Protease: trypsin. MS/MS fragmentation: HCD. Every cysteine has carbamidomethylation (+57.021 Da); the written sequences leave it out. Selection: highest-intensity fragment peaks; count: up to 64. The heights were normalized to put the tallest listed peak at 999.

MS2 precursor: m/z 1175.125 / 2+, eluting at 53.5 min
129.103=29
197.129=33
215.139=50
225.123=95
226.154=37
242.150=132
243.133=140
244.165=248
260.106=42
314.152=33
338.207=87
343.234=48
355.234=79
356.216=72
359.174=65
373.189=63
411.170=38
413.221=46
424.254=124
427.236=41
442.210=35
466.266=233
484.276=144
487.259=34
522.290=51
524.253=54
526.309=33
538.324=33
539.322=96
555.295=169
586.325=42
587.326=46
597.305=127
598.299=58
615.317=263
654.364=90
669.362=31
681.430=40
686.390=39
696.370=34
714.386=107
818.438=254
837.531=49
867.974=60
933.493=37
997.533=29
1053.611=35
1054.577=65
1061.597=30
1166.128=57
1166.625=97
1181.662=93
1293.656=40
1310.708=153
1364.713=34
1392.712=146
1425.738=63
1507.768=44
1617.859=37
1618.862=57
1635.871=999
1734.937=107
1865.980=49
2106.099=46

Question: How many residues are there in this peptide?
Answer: Peptide length = 21 residues.

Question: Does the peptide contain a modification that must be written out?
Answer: Yes, it has acetylation on the N-terminus.

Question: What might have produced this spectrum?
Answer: [Acetyl]-SLLQMVPLDEGASERPLQVPK
Posterior probability: 0.99

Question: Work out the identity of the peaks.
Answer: 244.17 [y(2)]; 343.23 [y(3)]; 681.43 [y(6)]; 837.53 [y(7)]; 1053.61 [y(9)]; 1181.66 [y(11)]; 1310.71 [y(12)]; 1425.74 [y(13)]; 1635.87 [y(15)]; 818.44 [y(15)^2]; 1734.94 [y(16)]; 867.97 [y(16)^2]; 1865.98 [y(17)]; 933.49 [y(17)^2]; 243.13 [b(2)]; 356.22 [b(3)]; 484.28 [b(4)]; 615.32 [b(5)]; 714.39 [b(6)]; 2106.10 [b(19)]; 129.10 [y(1)-H2O]; 226.15 [y(2)-H2O]; 1617.86 [y(15)-H2O]; 225.12 [b(2)-H2O]; 338.21 [b(3)-H2O]; 466.27 [b(4)-H2O]; 597.31 [b(5)-H2O]; 696.37 [b(6)-H2O]; 215.14 [a(2)]; 587.33 [a(5)]; 686.39 [a(6)]; 1166.13 [precursor-H2O^2]; 1166.63 [precursor-NH3^2]; 197.13 [int. VP]; 242.15 [int. LQ]; 260.11 [int. QM]; 355.23 [int. LLQ]; 359.17 [int. QMV]; 373.19 [int. LQM]; 1618.86 [y(15)-H2O+i]

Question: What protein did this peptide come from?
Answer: Inositol polyphosphate 5-phosphatase OCRL (OCRL, Q01968), residues 716 to 736.

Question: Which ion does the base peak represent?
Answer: At m/z 1635.871: y(15), corresponding to the last 15 residues (PLDEGASERPLQVPK), charge 1+.